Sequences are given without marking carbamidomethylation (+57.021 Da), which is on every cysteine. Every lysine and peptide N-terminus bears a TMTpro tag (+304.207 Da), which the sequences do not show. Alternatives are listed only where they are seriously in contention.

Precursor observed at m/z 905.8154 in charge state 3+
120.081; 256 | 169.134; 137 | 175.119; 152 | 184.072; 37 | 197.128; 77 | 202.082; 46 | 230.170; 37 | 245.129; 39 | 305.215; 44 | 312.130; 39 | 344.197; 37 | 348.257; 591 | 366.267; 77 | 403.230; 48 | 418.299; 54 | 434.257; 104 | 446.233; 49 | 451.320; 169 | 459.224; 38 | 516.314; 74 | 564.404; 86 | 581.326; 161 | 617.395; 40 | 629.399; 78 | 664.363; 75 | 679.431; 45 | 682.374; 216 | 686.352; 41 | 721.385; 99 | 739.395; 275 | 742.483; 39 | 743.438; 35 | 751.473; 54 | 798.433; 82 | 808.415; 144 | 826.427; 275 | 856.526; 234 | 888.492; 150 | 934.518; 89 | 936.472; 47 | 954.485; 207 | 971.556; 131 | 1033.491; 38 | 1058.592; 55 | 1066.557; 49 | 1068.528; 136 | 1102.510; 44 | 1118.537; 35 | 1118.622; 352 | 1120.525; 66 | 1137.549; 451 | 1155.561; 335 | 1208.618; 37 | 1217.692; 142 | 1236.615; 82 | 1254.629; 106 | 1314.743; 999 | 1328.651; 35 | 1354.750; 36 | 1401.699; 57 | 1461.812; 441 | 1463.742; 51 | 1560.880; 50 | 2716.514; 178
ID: EFTGSQNSVFPVFDNLLLLDR
Chance of being right: 0.99
Chemical formula: C118[13C]7H192N28[15N]2O37; Calculated monoisotopic mass: 2714.4240 Da; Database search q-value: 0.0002; Protein match: Vacuolar protein sorting-associated protein 33A (Vps33a, Q63615); Location: 212-232
Matched peaks:
120.081; 256 imm F | 169.134; 137 internal-PV-CO | 175.119; 152 y1 | 184.072; 37 internal-NS-H2O | 197.128; 77 internal-PV | 202.082; 46 internal-NS | 230.170; 37 ? | 245.129; 39 internal-FP | 305.215; 44 cleaved tag | 312.130; 39 ? | 344.197; 37 internal-VFP | 348.257; 591 ? | 366.267; 77 ? | 403.230; 48 y3 | 418.299; 54 ? | 434.257; 104 b1 | 446.233; 49 ? | 451.320; 169 ? | 459.224; 38 internal-PVFD | 516.314; 74 y4 | 564.404; 86 ? | 581.326; 161 b2 | 617.395; 40 ? | 629.399; 78 y5 | 664.363; 75 b3-H2O | 679.431; 45 ? | 682.374; 216 b3 | 686.352; 41 internal-PVFDNL | 721.385; 99 b4-H2O | 739.395; 275 b4 | 742.483; 39 y6 | 743.438; 35 ? | 751.473; 54 ? | 798.433; 82 a5 | 808.415; 144 b5-H2O | 826.427; 275 b5 | 856.526; 234 y7 | 888.492; 150 ? | 934.518; 89 ? | 936.472; 47 b6-H2O | 954.485; 207 b6 | 971.556; 131 y8 | 1033.491; 38 ? | 1058.592; 55 ? | 1066.557; 49 ? | 1068.528; 136 b7 | 1102.510; 44 ? | 1118.537; 35 ? | 1118.622; 352 y9 | 1120.525; 66 ? | 1137.549; 451 b8-H2O | 1155.561; 335 b8 | 1208.618; 37 ? | 1217.692; 142 y10 | 1236.615; 82 b9-H2O | 1254.629; 106 b9 | 1314.743; 999 y11 | 1328.651; 35 ? | 1354.750; 36 ? | 1401.699; 57 b10 | 1461.812; 441 y12 | 1463.742; 51 ? | 1560.880; 50 y13 | 2716.514; 178 ?

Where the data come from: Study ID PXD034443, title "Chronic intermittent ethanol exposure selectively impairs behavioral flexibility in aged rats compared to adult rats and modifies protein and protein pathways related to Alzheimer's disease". Origin (species): Rattus norvegicus. Conditions of this sample: material: hippocampus; time: young adult (8 weeks old at start); tmt mix: ethanol gavage and water gavage rats; fraction: 9. Enzyme used for proteolysis: trypsin. Instrument used: Q Exactive HF.